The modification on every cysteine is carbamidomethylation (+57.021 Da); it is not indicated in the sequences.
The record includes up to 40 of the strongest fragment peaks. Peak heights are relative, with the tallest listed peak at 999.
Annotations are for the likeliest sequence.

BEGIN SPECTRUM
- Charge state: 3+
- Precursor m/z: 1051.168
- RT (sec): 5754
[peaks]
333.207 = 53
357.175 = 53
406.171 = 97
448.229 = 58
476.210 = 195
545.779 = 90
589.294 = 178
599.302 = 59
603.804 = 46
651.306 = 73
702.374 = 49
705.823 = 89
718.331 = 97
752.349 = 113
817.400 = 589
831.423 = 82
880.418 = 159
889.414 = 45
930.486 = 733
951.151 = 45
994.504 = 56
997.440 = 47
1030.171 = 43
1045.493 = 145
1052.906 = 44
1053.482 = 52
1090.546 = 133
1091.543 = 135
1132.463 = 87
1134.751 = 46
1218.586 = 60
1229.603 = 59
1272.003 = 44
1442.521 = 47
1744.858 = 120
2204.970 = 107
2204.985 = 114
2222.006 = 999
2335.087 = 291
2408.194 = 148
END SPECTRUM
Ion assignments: y5 = 651.306, y6 = 752.349, y7 = 880.418, y9 = 1090.546, y9 2+ = 545.779, y20 = 2222.006, y21 = 2335.087, b5 = 476.210, b6 = 589.294, b7 = 718.331, b8 = 817.400, b9 = 930.486, b12 = 1229.603, y20-NH3 = 2204.985, prec-NH3 3+ = 1045.493, y9 M+1 = 1091.543
Hits:
1. AFADALEVIPMALAENSGM(+15.99)NPIQTM(+15.99)TEVR, probability 85%
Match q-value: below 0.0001 | From protein: T-complex protein 1 subunit epsilon (CCT5, F1MWD3) | Order taken from the database: A1-A5, P10-A12, L13-N20, P21-I22, M25-R29

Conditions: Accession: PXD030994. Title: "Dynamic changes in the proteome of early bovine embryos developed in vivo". Sample source (organism): Bos taurus. The sample: strain: Holstein (donor dams); material: pooled embryos; setting: developed in vivo; time: blastocyst. Digestion protease: trypsin. Data acquired on timsTOF Pro.